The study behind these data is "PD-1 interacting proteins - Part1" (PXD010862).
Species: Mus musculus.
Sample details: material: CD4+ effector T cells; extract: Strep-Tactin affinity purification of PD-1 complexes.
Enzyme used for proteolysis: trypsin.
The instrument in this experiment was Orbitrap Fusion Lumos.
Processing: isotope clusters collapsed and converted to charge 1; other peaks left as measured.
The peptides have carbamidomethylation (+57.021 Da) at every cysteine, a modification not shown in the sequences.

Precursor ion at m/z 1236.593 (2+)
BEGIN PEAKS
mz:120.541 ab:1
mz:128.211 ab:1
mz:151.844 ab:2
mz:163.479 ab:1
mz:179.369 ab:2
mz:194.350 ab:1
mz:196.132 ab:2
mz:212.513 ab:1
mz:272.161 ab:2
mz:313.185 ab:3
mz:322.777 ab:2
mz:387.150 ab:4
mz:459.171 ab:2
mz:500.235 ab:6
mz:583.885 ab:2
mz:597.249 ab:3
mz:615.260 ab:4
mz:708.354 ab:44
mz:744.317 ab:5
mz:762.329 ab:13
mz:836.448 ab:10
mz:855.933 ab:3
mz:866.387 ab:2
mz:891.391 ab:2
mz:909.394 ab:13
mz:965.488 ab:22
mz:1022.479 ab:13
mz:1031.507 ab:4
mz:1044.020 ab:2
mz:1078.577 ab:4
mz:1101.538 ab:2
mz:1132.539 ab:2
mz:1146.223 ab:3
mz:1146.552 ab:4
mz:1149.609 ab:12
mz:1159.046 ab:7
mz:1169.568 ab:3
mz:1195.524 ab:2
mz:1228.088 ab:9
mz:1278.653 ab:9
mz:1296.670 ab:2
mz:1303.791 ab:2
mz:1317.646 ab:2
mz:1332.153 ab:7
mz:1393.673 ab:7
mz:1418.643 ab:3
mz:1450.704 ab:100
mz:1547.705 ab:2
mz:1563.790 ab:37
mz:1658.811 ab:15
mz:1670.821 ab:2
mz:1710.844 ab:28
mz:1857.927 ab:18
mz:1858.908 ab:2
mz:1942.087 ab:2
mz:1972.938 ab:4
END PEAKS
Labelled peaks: 387.150: b4 | 459.171: int(DDLD) | 500.235: b5 | 597.249: b6-H2O | 615.260: b6 | 708.354: y6 | 744.317: b7-H2O | 762.329: b7 | 836.448: y7 | 855.933: y15^2 | 891.391: b8-H2O | 909.394: b8 | 965.488: y8 | 1022.479: b9 | 1078.577: y9 | 1149.609: y10 | 1228.088: precursor-NH3^2 | 1278.653: y11 | 1393.673: y12 | 1450.704: y13 | 1563.790: y14 | 1710.844: y15 | 1857.927: y16 | 1972.938: y17
Candidates, best first:
1. GVDDLDFFIGDEAIEKPT(fo)YATK (confidence 0.45)
2. GVDDLDFFIGDEAIEKPTYAT(fo)K (confidence 0.45)
The site of the modification is ambiguous.
Organism: Mus musculus